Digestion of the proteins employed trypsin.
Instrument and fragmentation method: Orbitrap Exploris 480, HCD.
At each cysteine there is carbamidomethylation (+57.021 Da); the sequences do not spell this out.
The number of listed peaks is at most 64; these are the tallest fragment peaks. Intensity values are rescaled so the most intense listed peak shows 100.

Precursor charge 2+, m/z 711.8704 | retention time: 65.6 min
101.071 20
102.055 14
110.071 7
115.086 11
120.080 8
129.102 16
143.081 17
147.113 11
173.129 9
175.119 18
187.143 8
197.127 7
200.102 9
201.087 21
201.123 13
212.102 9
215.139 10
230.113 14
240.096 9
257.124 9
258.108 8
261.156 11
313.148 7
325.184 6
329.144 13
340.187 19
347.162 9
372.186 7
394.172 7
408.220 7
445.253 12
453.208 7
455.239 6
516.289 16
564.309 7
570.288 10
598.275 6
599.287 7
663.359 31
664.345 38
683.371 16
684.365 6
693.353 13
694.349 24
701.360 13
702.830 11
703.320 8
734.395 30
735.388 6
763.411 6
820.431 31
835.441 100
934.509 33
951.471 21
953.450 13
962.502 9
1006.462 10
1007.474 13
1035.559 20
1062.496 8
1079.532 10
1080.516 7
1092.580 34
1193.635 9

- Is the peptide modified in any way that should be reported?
  No, nothing to report.

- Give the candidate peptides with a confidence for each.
  AASTGTVTAFAGAAAR
P(correct): 0.99

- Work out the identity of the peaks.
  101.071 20 ?
102.055 14 ?
110.071 7 ?
115.086 11 a2
120.080 8 imm F
129.102 16 ?
143.081 17 b2
147.113 11 ?
173.129 9 internal TV-CO
175.119 18 y1
187.143 8 ?
197.127 7 ?
200.102 9 internal AGA
201.087 21 ?
201.123 13 internal TV
212.102 9 b3-H2O
215.139 10 ?
230.113 14 b3
240.096 9 ?
257.124 9 ?
258.108 8 ?
261.156 11 ?
313.148 7 b4-H2O
325.184 6 ?
329.144 13 ?
340.187 19 ?
347.162 9 ?
372.186 7 ?
394.172 7 ?
408.220 7 ?
445.253 12 y5
453.208 7 ?
455.239 6 ?
516.289 16 y6
564.309 7 ?
570.288 10 b7-H2O
598.275 6 ?
599.287 7 ?
663.359 31 y7
664.345 38 ?
683.371 16 ?
684.365 6 ?
693.353 13 ?
694.349 24 ?
701.360 13 ?
702.830 11 ?
703.320 8 ?
734.395 30 y8
735.388 6 ?
763.411 6 ?
820.431 31 ?
835.441 100 y9
934.509 33 y10
951.471 21 ?
953.450 13 ?
962.502 9 ?
1006.462 10 ?
1007.474 13 ?
1035.559 20 y11
1062.496 8 ?
1079.532 10 ?
1080.516 7 ?
1092.580 34 y12
1193.635 9 y13
Probably co-isolated: LTQQMGVGAQFGGK, charge 2, m/z 711.36; its peaks: y1 at 147.11 | b2 at 215.14 | y3 at 261.16 | y7 at 664.35 | y8 at 763.41 | y9 at 820.43 | y10 at 951.47 | y11 at 1079.53